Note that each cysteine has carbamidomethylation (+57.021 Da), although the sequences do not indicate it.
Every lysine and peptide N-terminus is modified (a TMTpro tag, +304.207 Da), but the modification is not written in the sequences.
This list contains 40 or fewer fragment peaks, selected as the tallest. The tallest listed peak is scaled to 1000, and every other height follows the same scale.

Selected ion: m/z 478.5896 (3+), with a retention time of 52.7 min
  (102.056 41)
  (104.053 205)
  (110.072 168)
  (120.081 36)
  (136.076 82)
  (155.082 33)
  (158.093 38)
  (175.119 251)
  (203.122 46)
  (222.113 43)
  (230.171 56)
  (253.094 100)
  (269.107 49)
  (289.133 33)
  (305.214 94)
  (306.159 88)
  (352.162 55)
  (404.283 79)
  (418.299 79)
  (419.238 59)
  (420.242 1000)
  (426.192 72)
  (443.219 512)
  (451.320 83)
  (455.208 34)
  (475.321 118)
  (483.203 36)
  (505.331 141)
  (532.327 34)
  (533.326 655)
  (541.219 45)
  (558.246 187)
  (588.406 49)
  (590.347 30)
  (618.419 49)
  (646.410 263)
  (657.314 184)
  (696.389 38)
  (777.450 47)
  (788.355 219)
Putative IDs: {"DIIMVDHMR": "secure"}
Error: -1.5 ppm; Share of listed intensity explained: 83%; Stretches of unproven order: none
Peak assignments: immonium M at 104.05; immonium H at 110.07; y1-NH3 at 158.09; y1 at 175.12; y3++ at 222.11; internal-DH at 253.09; internal-HM at 269.11; y2-NH3 at 289.13; tag ion at 305.21; y2 at 306.16; internal-VDH at 352.16; b1 at 420.24; y3-NH3 at 426.19; y3 at 443.22; internal-MVDH at 483.20; a2 at 505.33; b2 at 533.33; y4-NH3 at 541.22; y4 at 558.25; a3 at 618.42; b3 at 646.41; y5 at 657.31; b4 at 777.45; y6 at 788.36

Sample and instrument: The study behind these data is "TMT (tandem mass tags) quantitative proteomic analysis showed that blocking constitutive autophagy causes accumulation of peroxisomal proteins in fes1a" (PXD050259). The sample was obtained from Arabidopsis thaliana. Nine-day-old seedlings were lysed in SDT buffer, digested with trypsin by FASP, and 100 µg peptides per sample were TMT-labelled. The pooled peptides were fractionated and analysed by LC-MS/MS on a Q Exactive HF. Recorded for this sample: material: seedlings; medium: MS solid medium. Peptides were produced with trypsin as the protease. Peptides were fragmented with HCD and the spectra were recorded on Q Exactive HF.